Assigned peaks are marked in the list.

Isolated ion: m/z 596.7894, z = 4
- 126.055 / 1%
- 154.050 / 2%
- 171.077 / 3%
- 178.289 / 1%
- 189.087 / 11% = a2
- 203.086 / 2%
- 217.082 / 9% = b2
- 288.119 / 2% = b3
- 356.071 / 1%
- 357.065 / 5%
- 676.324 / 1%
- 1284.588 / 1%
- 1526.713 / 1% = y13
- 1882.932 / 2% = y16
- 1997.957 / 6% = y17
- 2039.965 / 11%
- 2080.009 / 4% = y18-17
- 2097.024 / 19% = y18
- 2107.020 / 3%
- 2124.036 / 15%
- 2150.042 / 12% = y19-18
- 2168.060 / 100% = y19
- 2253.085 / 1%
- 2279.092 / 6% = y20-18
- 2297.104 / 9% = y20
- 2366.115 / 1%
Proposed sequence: SEAVDRVTELTTQTNNLQQAK plus a calcium ion in place of two protons (+37.947 Da), site not determined
Assignment confidence: low

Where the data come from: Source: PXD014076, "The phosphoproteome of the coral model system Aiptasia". The sample analysed here came from Exaiptasia diaphana. Digestion enzyme: trypsin. Note that fragments of known charge are reported as if singly charged.